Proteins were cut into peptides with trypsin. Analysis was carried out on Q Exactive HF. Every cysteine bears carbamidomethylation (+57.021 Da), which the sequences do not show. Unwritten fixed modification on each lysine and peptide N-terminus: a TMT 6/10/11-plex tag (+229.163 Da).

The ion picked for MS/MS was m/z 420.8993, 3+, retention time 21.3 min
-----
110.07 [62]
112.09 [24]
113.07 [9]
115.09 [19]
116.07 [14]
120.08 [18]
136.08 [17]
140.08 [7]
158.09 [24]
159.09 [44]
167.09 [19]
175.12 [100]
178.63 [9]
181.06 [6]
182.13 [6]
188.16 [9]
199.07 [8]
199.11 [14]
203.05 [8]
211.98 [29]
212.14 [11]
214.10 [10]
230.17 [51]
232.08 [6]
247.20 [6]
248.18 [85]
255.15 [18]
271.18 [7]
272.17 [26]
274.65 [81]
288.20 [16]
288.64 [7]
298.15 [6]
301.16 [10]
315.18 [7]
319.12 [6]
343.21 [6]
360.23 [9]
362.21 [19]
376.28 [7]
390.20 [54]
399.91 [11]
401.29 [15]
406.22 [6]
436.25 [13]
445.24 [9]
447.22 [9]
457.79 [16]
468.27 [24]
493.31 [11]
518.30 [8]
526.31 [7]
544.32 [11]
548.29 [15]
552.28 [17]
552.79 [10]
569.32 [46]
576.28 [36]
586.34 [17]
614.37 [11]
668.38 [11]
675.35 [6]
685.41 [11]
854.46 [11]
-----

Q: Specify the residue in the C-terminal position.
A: That is arginine (R).

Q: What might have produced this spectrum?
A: CWVTGRPR - 0.99

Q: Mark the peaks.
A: y1 175.12, b1 390.20, intact tag 230.17, y5-NH3 569.32, W immonium 159.09, b2 576.28, y2 272.17, R-NH3 immonium 112.09, y4-NH3 468.27, y1-NH3 158.09, a1 362.21, y2-NH3 255.15, y5 586.34, a2 548.29, y7++ 436.25, y6 685.41, y7-NH3 854.46, y6-NH3 668.38, int(TGR) 315.18, y6++ 343.21, b3 675.35

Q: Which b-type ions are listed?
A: b1, b2 and b3.